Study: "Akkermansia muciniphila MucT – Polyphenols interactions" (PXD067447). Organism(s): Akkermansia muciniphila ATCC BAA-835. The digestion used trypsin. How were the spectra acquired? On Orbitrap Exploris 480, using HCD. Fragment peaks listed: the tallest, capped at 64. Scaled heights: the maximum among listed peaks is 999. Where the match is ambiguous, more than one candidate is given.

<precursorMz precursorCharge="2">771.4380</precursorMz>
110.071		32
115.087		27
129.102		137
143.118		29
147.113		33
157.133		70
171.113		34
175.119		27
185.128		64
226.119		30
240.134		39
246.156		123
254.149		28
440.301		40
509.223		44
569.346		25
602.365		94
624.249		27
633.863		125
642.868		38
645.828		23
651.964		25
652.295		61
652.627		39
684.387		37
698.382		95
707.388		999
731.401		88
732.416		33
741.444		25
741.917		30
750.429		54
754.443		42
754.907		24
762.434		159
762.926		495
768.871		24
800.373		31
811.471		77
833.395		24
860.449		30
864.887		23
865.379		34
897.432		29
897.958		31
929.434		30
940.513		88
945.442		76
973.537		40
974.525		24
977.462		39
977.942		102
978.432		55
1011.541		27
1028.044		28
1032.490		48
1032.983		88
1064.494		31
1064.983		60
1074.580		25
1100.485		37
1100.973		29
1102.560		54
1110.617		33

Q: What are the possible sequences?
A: AVIRELEEAVREK, high, 99%

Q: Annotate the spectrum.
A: y1-H2O = 129.102; a2 = 143.118; y1 = 147.113; b2 = 171.113; b4 = 440.301; b5 = 569.346; y5 = 602.365; b11++ = 633.863; b12++ = 698.382; y6 = 731.401; precursor-H2O++ = 762.434; precursor-NH3++ = 762.926; b7 = 811.471; y7 = 860.449; b8 = 940.513; y8 = 973.537; b9 = 1011.541; y9 = 1102.560; b10 = 1110.617

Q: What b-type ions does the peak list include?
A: b2, b4, b5, b7, b8, b9, b10, b11 and b12.

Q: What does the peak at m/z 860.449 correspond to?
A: The signal at m/z 860.449 is annotated y7: the last 7 residues (EEAVREK), charge 1+.

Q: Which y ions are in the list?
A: y1, y5, y6, y7, y8 and y9.

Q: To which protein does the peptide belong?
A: Ribosomal silencing factor RsfS (rsfS, B2UMY0), residues 53 to 65.